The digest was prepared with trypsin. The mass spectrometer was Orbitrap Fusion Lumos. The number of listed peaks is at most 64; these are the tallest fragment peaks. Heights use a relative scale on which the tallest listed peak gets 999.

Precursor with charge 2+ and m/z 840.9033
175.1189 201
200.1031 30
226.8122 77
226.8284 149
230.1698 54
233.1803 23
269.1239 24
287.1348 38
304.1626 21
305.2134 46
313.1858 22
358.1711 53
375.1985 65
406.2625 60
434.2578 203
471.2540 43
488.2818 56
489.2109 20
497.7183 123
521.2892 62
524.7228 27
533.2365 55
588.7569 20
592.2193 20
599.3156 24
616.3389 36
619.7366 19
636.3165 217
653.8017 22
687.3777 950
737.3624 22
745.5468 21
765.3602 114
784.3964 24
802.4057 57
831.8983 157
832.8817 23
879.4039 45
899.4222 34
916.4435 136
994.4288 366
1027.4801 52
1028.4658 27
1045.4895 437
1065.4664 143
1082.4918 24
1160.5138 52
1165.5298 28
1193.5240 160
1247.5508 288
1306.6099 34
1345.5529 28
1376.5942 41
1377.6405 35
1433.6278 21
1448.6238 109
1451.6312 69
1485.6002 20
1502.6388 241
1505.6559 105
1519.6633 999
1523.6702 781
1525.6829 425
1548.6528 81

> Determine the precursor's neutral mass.
The m/z less the proton mass (1.00728), all multiplied by 2, is 1679.792 Da.

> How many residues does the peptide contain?
Residue count: 12.

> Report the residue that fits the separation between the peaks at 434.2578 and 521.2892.
For a gap of 87.0314, the match is serine (S), with residue mass 87.0320.

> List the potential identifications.
* (tmtpro)-ESDENDAQIAER (very high, 99%)

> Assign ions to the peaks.
687.38 = y6, 1045.49 = y9, 994.43 = b6, 1247.55 = y11, 636.32 = b3, 434.26 = b1, 175.12 = y1, 1193.52 = b8, 831.90 = precursor-18(2+), 1065.47 = b7, 916.44 = y8, 765.36 = b4, 375.20 = y3, 521.29 = b2, 406.26 = a1, 802.41 = y7, 488.28 = y4, 358.17 = y3-17, 1160.51 = y10, 1027.48 = y9-18, 305.21 = cleaved tag, 879.40 = b5, 471.25 = y4-17, 287.13 = y2-17, 616.34 = y5, 1377.64 = b10, 899.42 = y8-17, 1306.61 = b9, 200.10 = internal AQ, 1165.53 = a8, 1028.47 = y9-17, 784.40 = y7-18, 599.32 = y5-17, 737.36 = a4, 313.19 = internal AQI, 304.16 = y2

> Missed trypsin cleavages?
The peptide contains none.

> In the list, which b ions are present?
b1, b2, b3, b4, b5, b6, b7, b8, b9 and b10.